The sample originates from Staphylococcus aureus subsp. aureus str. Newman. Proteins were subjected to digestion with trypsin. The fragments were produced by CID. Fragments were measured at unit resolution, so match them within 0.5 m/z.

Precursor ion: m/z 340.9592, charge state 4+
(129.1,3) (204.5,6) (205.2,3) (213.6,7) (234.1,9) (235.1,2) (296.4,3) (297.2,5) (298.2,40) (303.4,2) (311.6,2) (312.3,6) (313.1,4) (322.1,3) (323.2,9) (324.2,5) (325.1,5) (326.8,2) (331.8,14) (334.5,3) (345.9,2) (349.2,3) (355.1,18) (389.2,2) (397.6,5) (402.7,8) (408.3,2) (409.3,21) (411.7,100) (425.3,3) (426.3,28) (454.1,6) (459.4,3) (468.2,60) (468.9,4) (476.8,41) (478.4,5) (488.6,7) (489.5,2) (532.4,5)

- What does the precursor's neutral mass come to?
  It is 1359.808 Da, since (m/z − 1.00728) × 4 gives that value.

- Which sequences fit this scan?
  K[Label:13C(6)15N(2)]K[Label:13C(6)15N(2)]LSEYGLQLR[Label:13C(6)15N(4)]
Confidence: fairly high, 95%

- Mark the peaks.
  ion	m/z
y2	298.2
y3	426.3
b7++	411.7
b8++	468.2
b9++	532.4
b7-H2O++	402.7
y3-NH3 or y10+++	409.3

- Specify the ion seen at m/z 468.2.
  Ion: b8++. m/z: 468.2. Corresponds to the first 8 residues (KKLSEYGL), charge 2+.

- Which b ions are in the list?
  b7, b8 and b9.

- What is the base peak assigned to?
  You are looking at b7++ at m/z 411.7, which corresponds to the first 7 residues (KKLSEYG), charge 2+.

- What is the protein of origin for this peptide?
  Small ribosomal subunit protein uS4 (rpsD, A6QHQ3), residues 42 to 52.